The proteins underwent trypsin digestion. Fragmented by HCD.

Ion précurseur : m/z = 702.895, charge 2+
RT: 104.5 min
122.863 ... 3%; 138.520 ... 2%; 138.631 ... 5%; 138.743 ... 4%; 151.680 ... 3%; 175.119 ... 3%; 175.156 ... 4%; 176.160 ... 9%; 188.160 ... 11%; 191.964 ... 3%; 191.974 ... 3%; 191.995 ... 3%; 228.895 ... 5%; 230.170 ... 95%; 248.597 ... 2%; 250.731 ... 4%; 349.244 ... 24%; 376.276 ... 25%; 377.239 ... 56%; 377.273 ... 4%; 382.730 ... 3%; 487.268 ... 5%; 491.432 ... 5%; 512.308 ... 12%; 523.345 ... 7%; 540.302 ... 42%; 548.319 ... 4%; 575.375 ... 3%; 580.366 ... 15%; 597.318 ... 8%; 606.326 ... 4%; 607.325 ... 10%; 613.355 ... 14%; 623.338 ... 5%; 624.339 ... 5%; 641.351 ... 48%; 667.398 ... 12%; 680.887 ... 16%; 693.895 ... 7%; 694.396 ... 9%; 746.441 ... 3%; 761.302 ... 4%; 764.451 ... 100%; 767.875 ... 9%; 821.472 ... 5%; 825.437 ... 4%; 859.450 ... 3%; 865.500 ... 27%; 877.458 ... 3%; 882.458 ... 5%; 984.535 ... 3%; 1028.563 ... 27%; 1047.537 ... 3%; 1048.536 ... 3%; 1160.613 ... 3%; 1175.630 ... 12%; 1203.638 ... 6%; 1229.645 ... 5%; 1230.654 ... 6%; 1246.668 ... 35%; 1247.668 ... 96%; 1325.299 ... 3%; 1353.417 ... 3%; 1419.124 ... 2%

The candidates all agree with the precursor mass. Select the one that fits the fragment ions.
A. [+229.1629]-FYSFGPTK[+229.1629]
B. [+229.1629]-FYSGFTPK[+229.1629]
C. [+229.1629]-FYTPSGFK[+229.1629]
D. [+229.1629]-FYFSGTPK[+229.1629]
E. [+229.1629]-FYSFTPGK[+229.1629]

C, sequence [+229.1629]-FYTPSGFK[+229.1629].

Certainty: 90%
Peak labels:
  230.17 intact tag
  349.24 a1
  376.28 y1
  377.24 b1
  382.73 y5++
  512.31 a2
  523.35 y2
  540.30 b2
  580.37 y3
  613.36 a3
  623.34 b3-H2O
  641.35 b3
  667.40 y4
  693.90 precursor-H2O++
  694.40 precursor-H2O++ 13C
  746.44 y5-H2O
  764.45 y5
  825.44 b5
  865.50 y6
  882.46 b6
  1028.56 y7